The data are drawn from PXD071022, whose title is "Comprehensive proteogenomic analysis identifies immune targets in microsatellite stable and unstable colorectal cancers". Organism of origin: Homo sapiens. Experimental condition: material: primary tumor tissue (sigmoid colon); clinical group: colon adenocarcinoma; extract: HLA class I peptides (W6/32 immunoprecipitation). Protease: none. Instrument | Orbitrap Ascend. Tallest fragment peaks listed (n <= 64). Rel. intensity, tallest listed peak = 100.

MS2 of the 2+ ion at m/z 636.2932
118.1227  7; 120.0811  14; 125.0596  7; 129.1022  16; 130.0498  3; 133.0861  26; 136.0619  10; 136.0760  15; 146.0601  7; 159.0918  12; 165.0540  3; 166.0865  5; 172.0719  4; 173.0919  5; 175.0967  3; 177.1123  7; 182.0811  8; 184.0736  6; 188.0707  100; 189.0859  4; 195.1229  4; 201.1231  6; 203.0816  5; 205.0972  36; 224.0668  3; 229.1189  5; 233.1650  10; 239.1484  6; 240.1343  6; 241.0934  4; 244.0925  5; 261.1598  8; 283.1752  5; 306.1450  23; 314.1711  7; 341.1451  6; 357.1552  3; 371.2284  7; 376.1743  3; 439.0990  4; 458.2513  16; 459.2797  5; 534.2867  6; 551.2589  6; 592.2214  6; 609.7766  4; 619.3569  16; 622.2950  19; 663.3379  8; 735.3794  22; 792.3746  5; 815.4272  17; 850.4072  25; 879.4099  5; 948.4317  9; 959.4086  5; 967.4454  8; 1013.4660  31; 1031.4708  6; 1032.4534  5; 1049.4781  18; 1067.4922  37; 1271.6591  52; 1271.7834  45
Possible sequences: {"KEIYEESSTW": "99%"}
Calculated monoisotopic mass: 1270.5717 Da | Bonds covered: 7 of 9 | Taxon: Homo sapiens | Observed mass: 1270.572 Da | Order not shown by the fragments: K1-I3
Fragment ions:
118.1227  7 n/a; 120.0811  14 n/a; 125.0596  7 n/a; 129.1022  16 n/a; 130.0498  3 n/a; 133.0861  26 n/a; 136.0619  10 n/a; 136.0760  15 Y immonium; 146.0601  7 n/a; 159.0918  12 W immonium; 165.0540  3 n/a; 166.0865  5 n/a; 172.0719  4 n/a; 173.0919  5 n/a; 175.0967  3 n/a; 177.1123  7 n/a; 182.0811  8 n/a; 184.0736  6 n/a; 188.0707  100 n/a; 189.0859  4 n/a; 195.1229  4 n/a; 201.1231  6 n/a; 203.0816  5 n/a; 205.0972  36 y1+; 224.0668  3 n/a; 229.1189  5 n/a; 233.1650  10 n/a; 239.1484  6 n/a; 240.1343  6 b2-H2O+; 241.0934  4 n/a; 244.0925  5 n/a; 261.1598  8 n/a; 283.1752  5 n/a; 306.1450  23 y2+; 314.1711  7 n/a; 341.1451  6 n/a; 357.1552  3 n/a; 371.2284  7 b3+; 376.1743  3 n/a; 439.0990  4 n/a; 458.2513  16 n/a; 459.2797  5 n/a; 534.2867  6 b4+; 551.2589  6 n/a; 592.2214  6 n/a; 609.7766  4 n/a; 619.3569  16 n/a; 622.2950  19 n/a; 663.3379  8 b5+; 735.3794  22 n/a; 792.3746  5 b6+; 815.4272  17 n/a; 850.4072  25 n/a; 879.4099  5 b7+; 948.4317  9 b8-H2O+; 959.4086  5 n/a; 967.4454  8 n/a; 1013.4660  31 n/a; 1031.4708  6 n/a; 1032.4534  5 n/a; 1049.4781  18 b9-H2O+; 1067.4922  37 b9+; 1271.6591  52 n/a; 1271.7834  45 n/a